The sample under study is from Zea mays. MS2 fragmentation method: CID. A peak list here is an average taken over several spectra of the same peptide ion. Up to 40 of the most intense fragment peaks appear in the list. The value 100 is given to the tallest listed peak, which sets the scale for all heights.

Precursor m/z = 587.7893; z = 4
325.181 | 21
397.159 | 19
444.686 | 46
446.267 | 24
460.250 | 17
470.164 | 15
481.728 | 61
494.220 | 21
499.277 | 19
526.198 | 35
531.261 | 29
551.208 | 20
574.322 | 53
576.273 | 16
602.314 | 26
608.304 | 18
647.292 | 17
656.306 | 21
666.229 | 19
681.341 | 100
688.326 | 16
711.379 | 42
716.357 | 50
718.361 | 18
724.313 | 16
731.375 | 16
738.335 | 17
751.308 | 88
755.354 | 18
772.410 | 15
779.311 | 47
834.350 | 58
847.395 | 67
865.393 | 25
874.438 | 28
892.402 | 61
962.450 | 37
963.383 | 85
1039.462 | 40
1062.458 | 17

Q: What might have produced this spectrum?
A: HMQEPQHVPLNYYHQVATR
Probability correct: 99%

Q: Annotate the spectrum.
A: {"int PLN": 325.18, "b3": 397.16, "b7^2": 444.69, "y4": 446.27, "b8^2": 494.22, "b4": 526.20, "y5": 574.32, "y9^2": 576.27, "y15^3": 608.30, "b11^2": 656.31, "y11^2": 681.34, "y6": 711.38, "b6": 751.31, "y7": 874.44}

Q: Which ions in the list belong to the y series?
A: y4, y5, y6, y7, y9, y11 and y15.

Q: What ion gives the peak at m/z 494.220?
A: m/z 494.220 is due to b8^2, that is, the first 8 residues (HMQEPQHV), charge 2+.